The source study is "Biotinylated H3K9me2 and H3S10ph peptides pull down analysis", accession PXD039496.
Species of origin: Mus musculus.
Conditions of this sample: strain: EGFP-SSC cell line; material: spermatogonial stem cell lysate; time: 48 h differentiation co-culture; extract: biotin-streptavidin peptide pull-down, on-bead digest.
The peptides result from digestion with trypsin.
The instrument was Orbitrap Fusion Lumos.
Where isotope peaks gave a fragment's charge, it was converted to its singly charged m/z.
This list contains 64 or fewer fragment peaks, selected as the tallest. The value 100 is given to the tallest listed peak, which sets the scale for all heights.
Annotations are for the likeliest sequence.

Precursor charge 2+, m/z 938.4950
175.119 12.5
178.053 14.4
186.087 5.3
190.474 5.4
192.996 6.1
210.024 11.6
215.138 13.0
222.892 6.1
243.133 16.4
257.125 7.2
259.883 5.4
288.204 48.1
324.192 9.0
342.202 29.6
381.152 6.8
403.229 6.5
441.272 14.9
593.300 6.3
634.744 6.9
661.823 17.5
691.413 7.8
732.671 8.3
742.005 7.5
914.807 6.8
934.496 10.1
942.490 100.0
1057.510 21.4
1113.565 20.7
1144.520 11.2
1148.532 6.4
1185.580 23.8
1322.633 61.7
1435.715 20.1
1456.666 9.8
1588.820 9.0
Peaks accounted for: [(175.119, "y1"), (288.204, "y2"), (403.229, "y3"), (942.490, "y8"), (1057.510, "y9"), (1185.580, "y10"), (1322.633, "y11"), (661.823, "y11^2+"), (1435.715, "y12"), (243.133, "b2"), (342.202, "b3"), (441.272, "b4"), (691.413, "b6"), (934.496, "b8"), (324.192, "b3-18"), (215.138, "a2"), (381.152, "internal HQD")]
Top candidate: EIVVIHQDPEALEDIR 0.99
PTMs: none | Chemical formula: C82H134N22O28 | Calculated mass: 1874.9738 Da | Matched intensity: 73% | Backbone bonds with an ion: 10 of 15 | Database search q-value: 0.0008 | Source protein: Isoleucine--tRNA ligase, cytoplasmic (Iars1, Q8BU30) | Protein positions: 849-864 | Observed mass: 1874.975 Da